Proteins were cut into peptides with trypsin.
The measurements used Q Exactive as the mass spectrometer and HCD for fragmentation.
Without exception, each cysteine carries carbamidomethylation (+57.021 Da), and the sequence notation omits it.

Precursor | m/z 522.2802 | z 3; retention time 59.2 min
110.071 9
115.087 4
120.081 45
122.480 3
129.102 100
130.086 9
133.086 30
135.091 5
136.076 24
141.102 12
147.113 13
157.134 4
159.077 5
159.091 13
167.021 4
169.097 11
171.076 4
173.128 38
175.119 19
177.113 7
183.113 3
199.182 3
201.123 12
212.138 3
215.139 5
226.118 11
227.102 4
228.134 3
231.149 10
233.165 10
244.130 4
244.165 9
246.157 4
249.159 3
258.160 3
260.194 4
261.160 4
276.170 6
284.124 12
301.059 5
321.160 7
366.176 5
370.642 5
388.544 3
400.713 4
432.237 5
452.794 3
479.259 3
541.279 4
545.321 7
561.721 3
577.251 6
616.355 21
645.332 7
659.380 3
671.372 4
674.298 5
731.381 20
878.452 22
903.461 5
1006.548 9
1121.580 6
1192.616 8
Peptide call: KFPADKFDALWAR
ID confidence: confident, 99%
Modified residues: none; Formula: C75H109N19O18; Matched intensity: 33%; Bonds covered: 11 of 12; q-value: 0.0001; Observed mass: 1563.819 Da; Order taken from the database: K1-F2
Explained peaks:
120.081 immonium F
878.452 y7
616.355 y5
731.381 y6
175.119 y1
159.091 immonium W
284.124 int(PAD)
1006.548 y8
1192.616 y10
545.321 y4
645.332 y11++
1121.580 y9
276.170 b2
432.237 y3
541.279 b5-H2O
246.157 y2
258.160 b2-H2O